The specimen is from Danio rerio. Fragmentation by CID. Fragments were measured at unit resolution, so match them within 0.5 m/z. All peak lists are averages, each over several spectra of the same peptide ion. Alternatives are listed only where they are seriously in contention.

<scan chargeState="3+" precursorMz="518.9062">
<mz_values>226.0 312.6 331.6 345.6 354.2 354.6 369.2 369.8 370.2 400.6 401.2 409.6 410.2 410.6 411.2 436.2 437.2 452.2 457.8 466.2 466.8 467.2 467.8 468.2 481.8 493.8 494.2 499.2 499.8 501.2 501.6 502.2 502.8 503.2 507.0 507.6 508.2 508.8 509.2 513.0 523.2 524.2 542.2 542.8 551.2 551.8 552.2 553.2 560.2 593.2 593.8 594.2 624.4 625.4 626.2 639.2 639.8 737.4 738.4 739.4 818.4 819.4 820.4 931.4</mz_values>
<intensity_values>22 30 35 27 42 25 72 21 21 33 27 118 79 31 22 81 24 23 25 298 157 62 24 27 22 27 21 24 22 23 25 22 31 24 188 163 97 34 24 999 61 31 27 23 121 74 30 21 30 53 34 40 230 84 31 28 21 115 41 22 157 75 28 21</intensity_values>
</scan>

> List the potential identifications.
1. Q[Gln->pyro-Glu]PC[Carbamidomethyl]HSPQLTSGTMK 0.99

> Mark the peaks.
precursor-H2O^3 513.0
b8^2 466.2
y6 624.4
b9-H2O^2 507.6
b7 818.4
b10-H2O^2 551.2
b7^2 409.6
y7 737.4
y6 isotope 625.4
y4 436.2
b7 isotope 819.4
y5 523.2
b5 593.2
y7 isotope 738.4
y4 isotope 437.2
b8 931.4

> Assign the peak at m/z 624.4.
m/z: 624.4 | Ion: y6 | Description: the last 6 residues (TSGTMK), charge 1+

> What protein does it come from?
Ependymin (epd, P17561), residues 27 to 40.

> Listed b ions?
b5, b7 and b8.